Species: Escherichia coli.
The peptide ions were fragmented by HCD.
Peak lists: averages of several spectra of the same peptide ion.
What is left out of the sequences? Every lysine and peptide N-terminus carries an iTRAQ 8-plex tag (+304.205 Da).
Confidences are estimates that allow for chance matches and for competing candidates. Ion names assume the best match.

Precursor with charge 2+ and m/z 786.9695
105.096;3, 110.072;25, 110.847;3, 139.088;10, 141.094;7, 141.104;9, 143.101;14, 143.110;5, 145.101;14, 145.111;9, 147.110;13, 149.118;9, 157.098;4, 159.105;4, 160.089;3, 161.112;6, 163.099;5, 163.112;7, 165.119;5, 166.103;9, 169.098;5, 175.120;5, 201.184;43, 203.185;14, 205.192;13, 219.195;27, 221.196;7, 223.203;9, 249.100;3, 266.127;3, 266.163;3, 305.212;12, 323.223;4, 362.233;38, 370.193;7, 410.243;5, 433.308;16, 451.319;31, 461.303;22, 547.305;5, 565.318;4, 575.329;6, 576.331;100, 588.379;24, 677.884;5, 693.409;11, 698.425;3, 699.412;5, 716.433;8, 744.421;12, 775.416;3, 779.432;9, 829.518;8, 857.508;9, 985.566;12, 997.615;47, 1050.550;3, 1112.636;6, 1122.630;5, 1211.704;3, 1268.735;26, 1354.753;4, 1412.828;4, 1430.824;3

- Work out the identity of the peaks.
  576.331,b3+
997.615,y6+
362.233,b1+
451.319,y1+
110.072,imm H
588.379,y2+
461.303,b2+
433.308,a2+
985.566,b7+
305.212,whole tag
744.421,b5+
857.508,b6+
141.104,int(PA-CO)
829.518,y4+
716.433,y3+
1112.636,y7+
699.412,y3-NH3+
1122.630,b8+
410.243,int(PALQ)
169.098,int(PA)
547.305,int(PALQH)
698.425,y3-H2O+
1211.704,y8+
266.127,int(QH)

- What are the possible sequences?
  GVDPALQHK, probability 99%